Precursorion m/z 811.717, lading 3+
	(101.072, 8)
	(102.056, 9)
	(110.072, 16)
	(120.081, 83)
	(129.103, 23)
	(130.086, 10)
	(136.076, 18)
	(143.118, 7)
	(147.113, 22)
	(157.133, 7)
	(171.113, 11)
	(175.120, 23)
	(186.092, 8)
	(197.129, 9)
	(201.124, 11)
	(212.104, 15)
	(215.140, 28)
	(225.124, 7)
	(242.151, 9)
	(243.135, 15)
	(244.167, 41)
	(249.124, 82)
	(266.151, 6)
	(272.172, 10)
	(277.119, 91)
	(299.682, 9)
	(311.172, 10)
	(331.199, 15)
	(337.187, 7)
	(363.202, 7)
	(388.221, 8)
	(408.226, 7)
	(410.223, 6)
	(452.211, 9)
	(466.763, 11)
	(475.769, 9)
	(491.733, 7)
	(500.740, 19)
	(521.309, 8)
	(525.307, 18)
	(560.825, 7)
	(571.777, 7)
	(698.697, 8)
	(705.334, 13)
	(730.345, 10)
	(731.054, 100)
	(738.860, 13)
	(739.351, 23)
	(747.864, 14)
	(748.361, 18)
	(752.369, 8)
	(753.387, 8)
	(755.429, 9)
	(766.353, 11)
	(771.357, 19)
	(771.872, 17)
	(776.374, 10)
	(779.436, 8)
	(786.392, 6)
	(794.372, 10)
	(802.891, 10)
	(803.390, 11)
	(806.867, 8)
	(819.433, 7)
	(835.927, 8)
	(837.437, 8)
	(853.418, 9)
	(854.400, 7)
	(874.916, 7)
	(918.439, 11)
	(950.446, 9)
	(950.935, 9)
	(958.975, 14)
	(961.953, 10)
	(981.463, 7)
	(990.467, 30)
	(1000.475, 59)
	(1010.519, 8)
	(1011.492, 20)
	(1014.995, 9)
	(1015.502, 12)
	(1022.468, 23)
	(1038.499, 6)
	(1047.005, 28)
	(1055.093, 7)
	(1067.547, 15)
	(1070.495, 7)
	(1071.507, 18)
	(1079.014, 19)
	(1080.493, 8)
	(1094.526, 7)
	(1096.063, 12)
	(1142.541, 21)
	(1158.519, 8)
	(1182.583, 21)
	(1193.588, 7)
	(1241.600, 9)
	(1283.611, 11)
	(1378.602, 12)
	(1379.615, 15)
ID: FELGSSSIAHM[Oxidation]VM[Oxidation]GTTNQFSTR (confidence 99%)
Modified residues: oxidation on M11 and oxidation on M13
Calculated monoisotopic mass: 2432.1100 Da
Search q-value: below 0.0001
Taxon: Homo sapiens
Fragment assignments:
* 101.072 = imm Q
* 102.056 = imm E
* 110.072 = imm H
* 120.081 = imm F
* 175.120 = y1
* 249.124 = a2
* 277.119 = b2
* 363.202 = y3
* 739.351 = y13-CH4SO^2+
* 752.369 = y6
* 771.357 = y13^2+
* 803.390 = b8-H2O
* 806.867 = y14^2+
* 853.418 = y7
* 854.400 = y15-H2O^2+
* 918.439 = y17-CH4SO^2+
* 950.446 = y17^2+
* 990.467 = y19-CH4SO^2+
* 1011.492 = y9
* 1022.468 = y19^2+
* 1047.005 = y20-CH4SO^2+
* 1070.495 = b20-H2O^2+
* 1079.014 = y20^2+
* 1094.526 = y10-CH4SO
* 1158.519 = y10
* 1193.588 = y11-CH4SO

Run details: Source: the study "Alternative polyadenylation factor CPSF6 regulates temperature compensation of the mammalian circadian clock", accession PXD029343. The sample was sourced from Homo sapiens. Conditions of this sample: strain: U-2 OS; material: cells. Cleavage enzyme: trypsin. The peptide ions were fragmented by HCD; the mass spectrometer was Q Exactive HF.